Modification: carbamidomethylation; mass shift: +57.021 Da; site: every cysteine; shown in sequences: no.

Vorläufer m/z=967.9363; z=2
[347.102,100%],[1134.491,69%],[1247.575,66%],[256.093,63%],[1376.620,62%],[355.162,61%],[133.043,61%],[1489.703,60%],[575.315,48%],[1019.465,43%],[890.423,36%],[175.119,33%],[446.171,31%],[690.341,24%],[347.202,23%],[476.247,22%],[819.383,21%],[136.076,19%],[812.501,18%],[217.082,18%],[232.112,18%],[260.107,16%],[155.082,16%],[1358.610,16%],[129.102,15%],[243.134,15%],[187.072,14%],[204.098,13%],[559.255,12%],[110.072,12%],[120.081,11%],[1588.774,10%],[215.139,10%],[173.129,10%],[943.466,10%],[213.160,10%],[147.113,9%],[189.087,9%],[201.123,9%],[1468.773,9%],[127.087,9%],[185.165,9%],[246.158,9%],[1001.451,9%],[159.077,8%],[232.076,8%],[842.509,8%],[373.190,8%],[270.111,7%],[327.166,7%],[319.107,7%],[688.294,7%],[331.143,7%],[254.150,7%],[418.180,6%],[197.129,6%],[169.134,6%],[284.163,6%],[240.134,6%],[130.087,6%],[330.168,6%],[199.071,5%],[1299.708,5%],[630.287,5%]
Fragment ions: 175.119 is y1 +R; 246.158 is y2 +A; 347.202 is y3 +T; 476.247 is y4 +E; 575.315 is y5 +V; 690.341 is y6 +D; 819.383 is y7 +E; 890.423 is y8 +A; 1019.465 is y9 +E; 1134.491 is y10 +D; 1247.575 is y11 +L; 1376.620 is y12 +E; 1489.703 is y13 +L; 1588.774 is y14 +V; 187.072 is b2 +DA; 347.102 is b3 +C; 446.171 is b4 +V; 559.255 is b5 +L; 688.294 is b6 +E; 1001.451 is y9-H2O; 1358.610 is y12-H2O; 159.077 is a2; 319.107 is a3; 185.165 is int(VL-CO); 213.160 is int(VL); 215.139 is int(LE-CO); 232.076 is int(AC); 232.112 is int(CV-CO); 243.134 is int(LE); 260.107 is int(CV); 330.168 is int(VET); 331.143 is int(ACV); 373.190 is int(CVL); 133.043 is Imm-C(cam)
Assignment: DACVLELDEAEDVETAR
Match confidence: 99%
Modified residues: only the fixed ones; Share of listed intensity explained: 69%; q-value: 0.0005; Neutral mass: 1933.858 Da; Order taken from the database: D1-A2

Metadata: Organisms in this study: Spodoptera frugiperda and Trichoplusia ni. Digestion: trypsin. Processing: isotope clusters collapsed and converted to charge 1; other peaks left as measured.